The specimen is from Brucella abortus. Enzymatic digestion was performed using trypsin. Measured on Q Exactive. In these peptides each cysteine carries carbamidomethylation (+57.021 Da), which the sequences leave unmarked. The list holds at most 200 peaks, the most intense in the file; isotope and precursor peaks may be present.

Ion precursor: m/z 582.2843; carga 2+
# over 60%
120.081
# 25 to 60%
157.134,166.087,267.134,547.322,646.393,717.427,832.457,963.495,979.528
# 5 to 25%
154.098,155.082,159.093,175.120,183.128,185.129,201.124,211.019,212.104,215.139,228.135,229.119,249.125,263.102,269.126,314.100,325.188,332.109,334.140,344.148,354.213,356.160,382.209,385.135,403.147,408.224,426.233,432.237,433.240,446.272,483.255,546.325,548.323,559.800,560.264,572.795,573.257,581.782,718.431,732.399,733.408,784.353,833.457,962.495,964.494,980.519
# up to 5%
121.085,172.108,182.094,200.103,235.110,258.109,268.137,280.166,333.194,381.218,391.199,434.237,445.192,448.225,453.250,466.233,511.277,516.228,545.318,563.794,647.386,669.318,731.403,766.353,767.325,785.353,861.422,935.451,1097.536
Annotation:
y(1) +F 166.087
y(2) +T 267.134
y(9) 935.451
b(2) +ID 229.119
b(3) +D 344.148
b(4) +T 445.192
b(5) +A 516.228
b(6) +G 573.257
b(8) +PN 784.353
y(2)-H2O 249.125
b(8)-H2O 766.353
b(8)-NH3 767.325
a(2) 201.124
int(GPN) 269.126
int(DDT-H2O) 314.100
int(PNL) 325.188
int(DDT) 332.109
int(GPNL) 382.209
int(DDTA) 403.147
int(PNLT) 426.233
immonium F 120.081
immonium F M+1 121.085
y(2) M+1 268.137
b(8) M+1 785.353
Peptide candidates:
  IDDTAGPNLTF, confident
Mods: none; Monoisotopic mass: 1162.5506 Da; Mass error: +2.9 ppm; Protein: Invasion protein B homolog BruAb1_0366 (BruAb1_0366, Q57F20); Observed mass: 1162.554 Da; Cleavage: one end was not made by the enzyme; Stretches of unproven order: I1-D2, P7-N8